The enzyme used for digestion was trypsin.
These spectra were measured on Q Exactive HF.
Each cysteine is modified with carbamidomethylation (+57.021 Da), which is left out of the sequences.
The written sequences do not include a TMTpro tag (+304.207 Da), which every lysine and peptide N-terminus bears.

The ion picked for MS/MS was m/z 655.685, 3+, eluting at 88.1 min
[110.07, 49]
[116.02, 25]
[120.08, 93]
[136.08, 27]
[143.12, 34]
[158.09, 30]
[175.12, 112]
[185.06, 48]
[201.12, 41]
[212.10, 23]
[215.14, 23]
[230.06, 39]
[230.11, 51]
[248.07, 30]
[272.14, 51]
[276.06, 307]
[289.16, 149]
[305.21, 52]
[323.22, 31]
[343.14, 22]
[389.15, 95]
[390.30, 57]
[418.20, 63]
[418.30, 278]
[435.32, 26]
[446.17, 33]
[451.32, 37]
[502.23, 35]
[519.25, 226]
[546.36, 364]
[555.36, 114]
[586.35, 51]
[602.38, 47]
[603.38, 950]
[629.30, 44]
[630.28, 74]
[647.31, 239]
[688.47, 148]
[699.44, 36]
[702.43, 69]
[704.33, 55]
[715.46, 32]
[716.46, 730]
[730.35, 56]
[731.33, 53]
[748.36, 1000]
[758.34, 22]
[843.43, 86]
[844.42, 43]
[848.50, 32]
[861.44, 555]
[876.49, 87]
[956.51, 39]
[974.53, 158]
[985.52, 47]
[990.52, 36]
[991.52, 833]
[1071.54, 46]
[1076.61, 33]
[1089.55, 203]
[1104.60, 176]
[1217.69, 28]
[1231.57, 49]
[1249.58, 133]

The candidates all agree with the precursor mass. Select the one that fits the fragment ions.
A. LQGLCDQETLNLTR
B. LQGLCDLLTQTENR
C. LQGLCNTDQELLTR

B fits best.

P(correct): 99%
Peak assignments: y1-NH3 (158.09) | y1 (175.12) | int. TQ-H2O (212.10) | int. LT (215.14) | int. TQ (230.11) | int. CD-CO (248.07) | y2-NH3 (272.14) | int. CD (276.06) | y2 (289.16) | tag ion (305.21) | int. LCD (389.15) | a1 (390.30) | y3 (418.20) | b1 (418.30) | int. GLCD (446.17) | y4-NH3 (502.23) | y4 (519.25) | b2 (546.36) | b3-NH3 (586.35) | b3 (603.38) | y5-H2O (629.30) | y5-NH3 (630.28) | y5 (647.31) | a4 (688.47) | b4-NH3 (699.44) | b4 (716.46) | y6-H2O (730.35) | y6-NH3 (731.33) | y6 (748.36) | y7-H2O (843.43) | y7-NH3 (844.42) | a5 (848.50) | y7 (861.44) | b5 (876.49) | y8-H2O (956.51) | y8 (974.53) | b6 (991.52) | y9-H2O (1071.54) | a7 (1076.61) | y9 (1089.55) | b7 (1104.60) | b8 (1217.69) | y10-H2O (1231.57) | y10 (1249.58)